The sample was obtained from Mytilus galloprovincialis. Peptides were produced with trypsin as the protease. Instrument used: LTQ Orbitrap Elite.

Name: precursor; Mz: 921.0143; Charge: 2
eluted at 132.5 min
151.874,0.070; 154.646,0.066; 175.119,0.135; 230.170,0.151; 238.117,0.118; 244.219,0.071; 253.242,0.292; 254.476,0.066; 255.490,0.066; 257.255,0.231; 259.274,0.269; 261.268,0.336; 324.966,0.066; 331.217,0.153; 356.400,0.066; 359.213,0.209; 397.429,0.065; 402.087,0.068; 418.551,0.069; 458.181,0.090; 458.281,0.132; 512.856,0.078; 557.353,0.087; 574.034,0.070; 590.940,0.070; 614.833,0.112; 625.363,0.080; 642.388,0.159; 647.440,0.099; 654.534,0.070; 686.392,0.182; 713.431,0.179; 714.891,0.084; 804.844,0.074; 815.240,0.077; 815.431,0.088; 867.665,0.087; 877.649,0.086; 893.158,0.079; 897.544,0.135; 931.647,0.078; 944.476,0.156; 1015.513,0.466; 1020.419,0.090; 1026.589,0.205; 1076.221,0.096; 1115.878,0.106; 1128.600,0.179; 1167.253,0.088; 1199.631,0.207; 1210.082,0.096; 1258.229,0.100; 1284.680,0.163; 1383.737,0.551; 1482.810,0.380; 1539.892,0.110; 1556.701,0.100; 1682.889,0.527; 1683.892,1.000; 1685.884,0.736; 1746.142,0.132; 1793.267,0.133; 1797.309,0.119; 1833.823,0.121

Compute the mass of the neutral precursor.
(m/z − 1.00728) × 2 = 1840.014 Da.

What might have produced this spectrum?
[+229.1629]-EVVEEEAIAPSAIVR
Match confidence: 0.99

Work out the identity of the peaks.
ion	m/z
y1+	175.12
intact tag	230.17
a1+	331.22
b1+	359.21
b2+	458.28
b3+	557.35
y6-NH3+	625.36
y6+	642.39
b4+	686.39
y7+	713.43
b5+	815.43
y9+	897.54
b6+	944.48
b7+	1015.51
y10+	1026.59
b8+	1128.60
b9+	1199.63
y12+	1284.68
b11+	1383.74
y14+	1482.81

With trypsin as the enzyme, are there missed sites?
It has none.

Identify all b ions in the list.
b1, b2, b3, b4, b5, b6, b7, b8, b9 and b11.